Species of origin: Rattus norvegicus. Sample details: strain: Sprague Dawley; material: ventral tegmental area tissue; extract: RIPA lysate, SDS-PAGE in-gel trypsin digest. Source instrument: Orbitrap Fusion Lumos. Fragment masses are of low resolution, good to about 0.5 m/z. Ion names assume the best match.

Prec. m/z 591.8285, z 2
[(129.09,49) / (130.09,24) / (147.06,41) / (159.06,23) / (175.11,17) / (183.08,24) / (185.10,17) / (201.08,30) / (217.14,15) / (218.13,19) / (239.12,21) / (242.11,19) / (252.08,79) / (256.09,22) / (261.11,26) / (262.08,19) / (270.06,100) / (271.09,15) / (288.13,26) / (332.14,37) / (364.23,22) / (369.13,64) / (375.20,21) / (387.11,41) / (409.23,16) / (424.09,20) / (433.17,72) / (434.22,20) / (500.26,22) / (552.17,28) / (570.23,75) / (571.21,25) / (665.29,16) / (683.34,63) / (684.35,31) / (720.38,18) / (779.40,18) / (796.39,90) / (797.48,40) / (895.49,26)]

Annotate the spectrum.
147.06 y1, 332.14 y3, 433.17 y4, 570.23 y5, 683.34 y6, 796.39 y7, 895.49 y8, 201.08 b2, 288.13 b3, 387.11 b4, 500.26 b5, 129.09 y1-H2O, 665.29 y6-H2O, 779.40 y7-NH3, 183.08 b2-H2O, 270.06 b3-H2O, 369.13 b4-H2O, 434.22 y4 isotope, 571.21 y5 isotope, 684.35 y6 isotope, 797.48 y7 isotope

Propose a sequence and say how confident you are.
[Acetyl]-ASSVLLHTGQK (0.99)

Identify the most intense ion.
The peak at m/z 270.06 is assigned to b3-H2O, which represents the first 3 residues (ASS), charge 1+ after loss of water.

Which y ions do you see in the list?
y1, y3, y4, y5, y6, y7 and y8.

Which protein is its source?
Aldo-keto reductase family 1 member A1 (Akr1a1, P51635), residues 3 to 13.

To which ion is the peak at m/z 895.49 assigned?
m/z 895.49: y8, the last 8 residues (VLLHTGQK), charge 1+.